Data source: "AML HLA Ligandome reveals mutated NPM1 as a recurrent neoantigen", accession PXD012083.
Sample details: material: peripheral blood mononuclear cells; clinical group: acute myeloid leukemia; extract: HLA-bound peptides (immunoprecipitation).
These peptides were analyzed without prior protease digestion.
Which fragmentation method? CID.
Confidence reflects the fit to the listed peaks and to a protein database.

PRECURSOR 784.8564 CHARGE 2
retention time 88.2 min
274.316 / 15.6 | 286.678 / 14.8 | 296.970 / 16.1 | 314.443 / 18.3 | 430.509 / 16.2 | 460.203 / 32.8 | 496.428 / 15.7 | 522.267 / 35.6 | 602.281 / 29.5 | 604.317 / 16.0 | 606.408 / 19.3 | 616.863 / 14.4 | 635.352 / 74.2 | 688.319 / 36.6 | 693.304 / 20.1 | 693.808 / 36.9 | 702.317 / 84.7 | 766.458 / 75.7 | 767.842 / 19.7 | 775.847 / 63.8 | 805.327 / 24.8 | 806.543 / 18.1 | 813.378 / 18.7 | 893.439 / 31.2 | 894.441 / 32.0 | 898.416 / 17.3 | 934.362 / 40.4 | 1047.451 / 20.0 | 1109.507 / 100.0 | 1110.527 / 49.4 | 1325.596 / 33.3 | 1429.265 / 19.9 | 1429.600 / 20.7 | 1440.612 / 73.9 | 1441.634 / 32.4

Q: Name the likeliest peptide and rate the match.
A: KDTDSEEEIREAF
Estimated confidence: 99%
Other possibilities: none found

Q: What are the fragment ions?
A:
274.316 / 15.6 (none) | 286.678 / 14.8 (none) | 296.970 / 16.1 (none) | 314.443 / 18.3 (none) | 430.509 / 16.2 (none) | 460.203 / 32.8 (b4) | 496.428 / 15.7 (none) | 522.267 / 35.6 (y4) | 602.281 / 29.5 (b10^2+) | 604.317 / 16.0 (none) | 606.408 / 19.3 (none) | 616.863 / 14.4 (none) | 635.352 / 74.2 (y5) | 688.319 / 36.6 (none) | 693.304 / 20.1 (b12-H2O^2+) | 693.808 / 36.9 (b12-NH3^2+) | 702.317 / 84.7 (b12^2+) | 766.458 / 75.7 (none) | 767.842 / 19.7 (none) | 775.847 / 63.8 (precursor-H2O^2+) | 805.327 / 24.8 (b7) | 806.543 / 18.1 (none) | 813.378 / 18.7 (none) | 893.439 / 31.2 (y7) | 894.441 / 32.0 (y7 iso1) | 898.416 / 17.3 (none) | 934.362 / 40.4 (b8) | 1047.451 / 20.0 (b9) | 1109.507 / 100.0 (y9) | 1110.527 / 49.4 (none) | 1325.596 / 33.3 (y11) | 1429.265 / 19.9 (none) | 1429.600 / 20.7 (none) | 1440.612 / 73.9 (y12) | 1441.634 / 32.4 (none)

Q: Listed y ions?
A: y4, y5, y7, y9, y11 and y12.

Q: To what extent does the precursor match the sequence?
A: The m/z should be 784.8574 in theory, so the error is -1.2 ppm.

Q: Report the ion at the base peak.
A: The ion at m/z 1109.507 is y9, corresponding to the last 9 residues (SEEEIREAF), charge 1+.